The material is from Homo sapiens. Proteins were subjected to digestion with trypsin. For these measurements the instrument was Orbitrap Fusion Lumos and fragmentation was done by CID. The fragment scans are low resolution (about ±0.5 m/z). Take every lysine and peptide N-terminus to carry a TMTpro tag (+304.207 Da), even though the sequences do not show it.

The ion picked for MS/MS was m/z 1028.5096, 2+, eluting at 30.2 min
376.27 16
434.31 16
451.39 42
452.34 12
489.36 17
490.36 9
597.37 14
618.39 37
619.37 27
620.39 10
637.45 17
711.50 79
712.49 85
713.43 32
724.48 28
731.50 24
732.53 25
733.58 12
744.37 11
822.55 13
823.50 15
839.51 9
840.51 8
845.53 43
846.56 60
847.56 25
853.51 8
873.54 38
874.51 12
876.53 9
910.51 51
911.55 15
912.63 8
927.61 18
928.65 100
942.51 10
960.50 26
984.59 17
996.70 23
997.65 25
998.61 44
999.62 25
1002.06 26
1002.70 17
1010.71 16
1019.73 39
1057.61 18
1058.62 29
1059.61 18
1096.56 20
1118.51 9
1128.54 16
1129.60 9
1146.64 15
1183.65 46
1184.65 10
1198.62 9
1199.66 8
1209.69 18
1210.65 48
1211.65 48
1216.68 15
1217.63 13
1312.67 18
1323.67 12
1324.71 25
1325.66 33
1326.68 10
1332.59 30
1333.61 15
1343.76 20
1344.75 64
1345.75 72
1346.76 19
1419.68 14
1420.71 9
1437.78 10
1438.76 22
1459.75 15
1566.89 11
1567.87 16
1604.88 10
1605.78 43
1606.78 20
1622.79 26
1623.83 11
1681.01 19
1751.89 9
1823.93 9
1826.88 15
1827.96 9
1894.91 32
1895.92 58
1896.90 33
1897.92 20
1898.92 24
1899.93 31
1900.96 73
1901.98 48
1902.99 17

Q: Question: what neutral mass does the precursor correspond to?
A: Take the m/z, subtract 1.00728, multiply what remains by 2, and you get 2055.005 Da.

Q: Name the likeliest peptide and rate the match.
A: EYFESWGESGEK 0.99

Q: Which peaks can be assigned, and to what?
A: 434.31 is b1; 451.39 is y1; 452.34 is y1 13C; 597.37 is b2; 637.45 is y3; 724.48 is y4; 744.37 is b3; 845.53 is a4; 853.51 is y5; 873.54 is b4; 874.51 is b4 13C; 910.51 is y6; 911.55 is y6 13C; 942.51 is b5-18; 960.50 is b5; 1019.73 is p-18^2+; 1096.56 is y7; 1128.54 is b6-18; 1129.60 is b6-18 13C; 1146.64 is b6; 1183.65 is y8; 1184.65 is y8 13C; 1312.67 is y9; 1332.59 is b8; 1333.61 is b8 13C; 1419.68 is b9; 1420.71 is b9 13C; 1459.75 is y10; 1605.78 is b11; 1606.78 is b11 13C; 1622.79 is y11; 1623.83 is y11 13C

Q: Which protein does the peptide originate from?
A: Lanosterol 14-alpha demethylase (CYP51A1, Q16850), residues 187 to 198.

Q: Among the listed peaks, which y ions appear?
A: y1, y3, y4, y5, y6, y7, y8, y9, y10 and y11.

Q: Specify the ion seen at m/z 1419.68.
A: m/z 1419.68 represents b9, namely the first 9 residues (EYFESWGES), charge 1+.